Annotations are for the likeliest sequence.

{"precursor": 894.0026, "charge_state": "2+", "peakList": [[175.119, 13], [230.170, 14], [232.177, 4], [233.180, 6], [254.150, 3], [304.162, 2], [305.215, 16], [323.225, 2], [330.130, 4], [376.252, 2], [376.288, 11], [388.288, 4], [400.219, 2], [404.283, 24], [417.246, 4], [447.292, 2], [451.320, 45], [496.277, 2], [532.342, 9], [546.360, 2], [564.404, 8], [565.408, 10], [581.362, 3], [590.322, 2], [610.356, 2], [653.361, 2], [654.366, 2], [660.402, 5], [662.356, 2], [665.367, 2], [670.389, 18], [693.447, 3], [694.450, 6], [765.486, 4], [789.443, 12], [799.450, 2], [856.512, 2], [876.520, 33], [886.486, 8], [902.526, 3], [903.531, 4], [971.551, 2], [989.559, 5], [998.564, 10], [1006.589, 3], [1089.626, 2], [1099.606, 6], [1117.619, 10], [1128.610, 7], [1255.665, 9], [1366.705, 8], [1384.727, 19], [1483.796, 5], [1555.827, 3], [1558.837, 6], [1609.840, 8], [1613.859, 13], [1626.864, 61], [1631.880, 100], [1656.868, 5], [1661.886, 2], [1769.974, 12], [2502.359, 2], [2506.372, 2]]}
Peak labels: 175.119 y1, 304.162 y2, 417.246 y3, 670.389 y6, 998.564 y9, 1255.665 y11, 404.283 b1, 532.342 b2, 660.402 b3, 789.443 b4, 902.526 b5, 989.559 b6, 1117.619 b7, 400.219 y3-17, 653.361 y6-17, 1366.705 y12-17, 971.551 b6-18, 1099.606 b7-18, 376.288 a1, 1089.626 a7, 254.150 int PGV, 496.277 int PGVLE, 305.215 tag ion
Ranked matches:
- [TMTpro]-VQQELSQPGVLER - 99%
Modifications: a TMTpro tag on the N-terminus | Chemical formula: C71[13C]7H132N20[15N]2O25 | Error: -0.2 ppm | Cleavages seen: 10 of 12

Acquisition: In terms of species, the sample is from Python bivittatus. Sample conditions: material: heart ventricle tissue; mixed: pooled feeding timepoints (TMT multiplex). Enzyme: trypsin. Data acquired on Q Exactive HF-X. The software merged each recognised isotope cluster into one peak at charge 1.